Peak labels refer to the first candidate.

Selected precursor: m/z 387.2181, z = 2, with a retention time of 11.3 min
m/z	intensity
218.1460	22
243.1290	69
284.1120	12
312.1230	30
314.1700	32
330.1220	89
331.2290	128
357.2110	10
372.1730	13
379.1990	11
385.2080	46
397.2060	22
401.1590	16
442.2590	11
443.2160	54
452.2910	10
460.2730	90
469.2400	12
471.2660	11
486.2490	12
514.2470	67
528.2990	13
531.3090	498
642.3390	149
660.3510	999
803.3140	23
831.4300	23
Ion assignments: y2 = 218.1460; y3 = 331.2290; y4 = 460.2730; y5 = 531.3090; y6 = 660.3510; b2 = 243.1290; b3 = 314.1700; b4 = 443.2160; y4-H2O = 442.2590; y6-H2O = 642.3390; internal AELA = 385.2080
Assignment: IEAELAK
Chance of being right: 0.99
Other contenders: none found
Formula: C34H60N8O12 | Calculated mass: 772.4331 Da | Precursor mass error: -14.7 ppm | Bond coverage: 5 of 6 | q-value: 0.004 | Protein: 14-3-3 domain-containing protein (PDIGIT_LOCUS12876, A0A9W4UN16) | Protein positions: 88-94 | Species: Periconia digitata | Precursor neutral mass: 772.422 Da | Order taken from the database: A6-K7

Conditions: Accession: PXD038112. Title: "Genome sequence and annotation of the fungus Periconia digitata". Origin (species): Periconia digitata. Sample conditions: strain: Y3 (CNCM I-4278); material: mycelium. Protein digestion was performed with trypsin. Source instrument: timsTOF Pro.